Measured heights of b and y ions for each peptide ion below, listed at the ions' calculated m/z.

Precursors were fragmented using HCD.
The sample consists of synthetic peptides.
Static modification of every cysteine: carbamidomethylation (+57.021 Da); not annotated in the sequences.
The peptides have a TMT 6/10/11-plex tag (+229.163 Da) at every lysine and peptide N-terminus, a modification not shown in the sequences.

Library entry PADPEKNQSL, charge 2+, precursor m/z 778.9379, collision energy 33
398.26=7 <b2>
513.29=100 <b3>
548.82=5 <b6^2>
605.85=5 <b7^2>
669.87=14 <b8^2>
713.39=11 <b9^2>
739.38=4 <b5>
818.49=5 <y5>
1044.59=66 <y7>
1159.62=4 <y8>
1230.65=1 <y9>

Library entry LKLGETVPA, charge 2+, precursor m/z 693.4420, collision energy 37
187.11=63 <y2>
286.18=2 <y3>
343.25=2 <b1>
435.81=3 <b4^2>
500.33=36 <b5^2>
550.86=100 <b6^2>
600.39=38 <b7^2>
700.51=2 <b2>
813.60=1 <b3>
999.66=4 <b5>
1043.63=1 <y8>
1100.71=8 <b6>
1199.78=4 <b7>

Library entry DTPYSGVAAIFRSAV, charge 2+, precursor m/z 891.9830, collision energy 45
118.09=2 <y1>
189.12=2 <y2>
345.20=100 <b1>
432.26=6 <y4>
446.24=35 <b2>
543.30=2 <b3>
579.32=6 <y5>
692.41=3 <y6>
706.36=12 <b4>
763.45=5 <y7>
793.39=7 <b5>
834.48=5 <y8>
850.41=50 <b6>
933.55=2 <y9>
949.48=13 <b7>
990.57=5 <y10>
1020.52=14 <b8>
1077.61=6 <y11>
1091.56=9 <b9>
1240.67=4 <y12>
1337.72=10 <y13>
1438.77=5 <y14>

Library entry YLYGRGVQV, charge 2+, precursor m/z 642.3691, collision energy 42
118.09=7 <y1>
246.14=19 <y2>
345.21=2 <y3>
393.23=88 <b1>
441.76=32 <b5^2>
470.27=14 <b6^2>
506.32=100 <b2>
519.80=11 <b7^2>
558.34=8 <y5>
583.83=13 <b8^2>
615.36=15 <y6>
669.38=49 <b3>
726.40=32 <b4>
778.42=24 <y7>
882.50=3 <b5>
891.50=32 <y8>

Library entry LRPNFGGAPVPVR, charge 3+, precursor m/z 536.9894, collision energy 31
175.12=60 <y1>
250.18=8 <b2^2>
284.18=15 <y5^2>
343.25=2 <b1>
355.73=3 <b4^2>
371.24=15 <y3>
429.26=3 <b5^2>
457.77=5 <b6^2>
470.31=2 <y4>
486.28=7 <b7^2>
499.36=2 <b2>
521.80=34 <b8^2>
567.36=41 <y5>
570.33=23 <b9^2>
619.86=100 <b10^2>
633.86=2 <y12^2>
638.40=3 <y6>
668.39=8 <b11^2>
695.42=15 <y7>
717.92=33 <b12^2>
752.44=19 <y8>
899.51=5 <y9>
914.54=2 <b6>
971.56=2 <b7>
1042.60=9 <b8>
1110.61=5 <y11>
1238.72=9 <b10>

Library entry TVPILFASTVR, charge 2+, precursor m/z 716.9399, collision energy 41
175.12=44 <y1>
274.19=8 <y2>
331.22=100 <b1>
375.24=4 <y3>
430.29=54 <b2>
462.27=6 <y4>
527.34=4 <b3>
533.30=7 <y5>
640.42=39 <b4>
680.37=10 <y6>
753.51=39 <b5>
793.46=13 <y7>
900.58=8 <b6>
906.54=6 <y8>
971.61=4 <b7>
1003.59=63 <y9>
1058.64=3 <b8>
1102.66=13 <y10>
1159.69=2 <b9>

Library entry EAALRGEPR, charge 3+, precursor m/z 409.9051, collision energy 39
175.12=47 <y1>
272.17=100 <y2>
359.21=17 <b1>
385.74=11 <b5^2>
414.25=9 <b6^2>
430.25=27 <b2>
435.25=13 <y8^2>
458.24=22 <y4>
478.77=42 <b7^2>
501.29=44 <b3>
527.30=5 <b8^2>
614.37=9 <b4>

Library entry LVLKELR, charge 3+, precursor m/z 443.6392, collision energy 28
175.12=14 <y1>
288.20=65 <y2>
343.25=2 <b1>
442.32=2 <b2>
444.30=37 <y5^2>
456.84=11 <b4^2>
493.83=3 <y6^2>
521.36=100 <b5^2>
577.90=13 <b6^2>

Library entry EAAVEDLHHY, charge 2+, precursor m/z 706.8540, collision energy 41
319.14=26 <y2>
359.21=16 <b1>
430.25=16 <b2>
456.20=2 <y3>
501.29=31 <b3>
600.36=20 <b4>
729.40=12 <b5>
844.42=100 <b6>
957.51=15 <b7>
1094.57=1 <b8>

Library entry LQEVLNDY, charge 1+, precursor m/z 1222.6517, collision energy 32
343.25=24 <b1>
471.31=30 <b2>
600.36=100 <b3>
699.42=83 <b4>
812.51=45 <b5>
926.55=23 <b6>
1041.58=47 <b7>

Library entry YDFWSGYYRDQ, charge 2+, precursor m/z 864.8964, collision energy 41
147.08=5 <y1>
262.10=7 <y2>
393.23=18 <b1>
401.18=15 <y6^2>
508.26=100 <b2>
581.27=9 <y4>
655.33=40 <b3>
734.35=6 <b9^2>
791.86=6 <b10^2>
801.35=14 <y6>
841.41=18 <b4>
888.38=14 <y7>
928.44=23 <b5>
985.46=40 <b6>
1074.46=14 <y8>
1148.53=15 <b7>
1221.53=44 <y9>
1311.59=5 <b8>
1336.56=9 <y10>

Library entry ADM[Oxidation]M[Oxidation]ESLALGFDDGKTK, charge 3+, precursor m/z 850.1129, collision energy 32
301.21=7 <b1>
376.28=8 <y1>
416.23=25 <b2>
417.79=1 <y3^2>
446.31=100 <y4^2>
477.32=7 <y2>
503.82=46 <y5^2>
561.33=7 <y6^2>
563.27=2 <b3>
634.87=6 <y7^2>
663.38=15 <y8^2>
719.92=10 <y9^2>
755.44=9 <y10^2>
811.98=6 <y11^2>
839.35=2 <b5>
855.50=10 <y12^2>
891.60=7 <y4>
920.02=5 <y13^2>
926.38=2 <b6>
993.53=2 <y14^2>
1006.63=3 <y5>
1036.51=2 <b15^2>
1039.46=2 <b7>
1067.05=3 <y15^2>
1110.50=4 <b8>
1121.66=3 <y6>
1223.58=2 <b9>
1268.73=2 <y7>
1325.75=7 <y8>
1438.83=2 <y9>
1542.70=1 <b12>
1657.73=1 <b13>